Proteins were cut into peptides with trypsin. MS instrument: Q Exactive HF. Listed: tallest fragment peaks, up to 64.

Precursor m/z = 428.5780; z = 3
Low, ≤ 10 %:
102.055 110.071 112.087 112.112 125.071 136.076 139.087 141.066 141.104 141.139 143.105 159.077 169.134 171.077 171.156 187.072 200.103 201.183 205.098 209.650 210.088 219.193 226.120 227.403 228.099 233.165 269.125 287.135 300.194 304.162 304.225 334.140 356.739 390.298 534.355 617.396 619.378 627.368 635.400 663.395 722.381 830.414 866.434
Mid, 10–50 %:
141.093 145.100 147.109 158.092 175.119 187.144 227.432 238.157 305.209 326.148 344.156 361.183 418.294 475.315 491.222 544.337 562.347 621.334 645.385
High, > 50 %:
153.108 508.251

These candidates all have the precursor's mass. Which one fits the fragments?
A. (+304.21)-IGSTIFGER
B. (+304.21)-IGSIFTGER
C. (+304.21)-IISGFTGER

A. A count of matched b and y ions gives 11 for A, 8 for B and 5 for C.

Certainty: confident
Explained peaks:
- y4, 508.251
- y1, 175.119
- y3, 361.183
- b1, 418.294
- b2, 475.315
- cleaved tag, 305.209
- b3-H2O, 544.337
- b4-H2O, 645.385
- y5, 621.334
- y1-NH3, 158.092
- y3-NH3, 344.156
- y4-NH3, 491.222
- b3, 562.347
- internal FG, 205.098
- internal GE, 187.072
- a1, 390.298
- immonium E, 102.055
- internal GE-CO, 159.077
- b4, 663.395
- y6, 722.381
- a3, 534.355
- internal FGE, 334.140
- y8, 866.434
- immonium R-NH3, 112.087
- y2, 304.162
- a4, 635.400
- y2-NH3, 287.135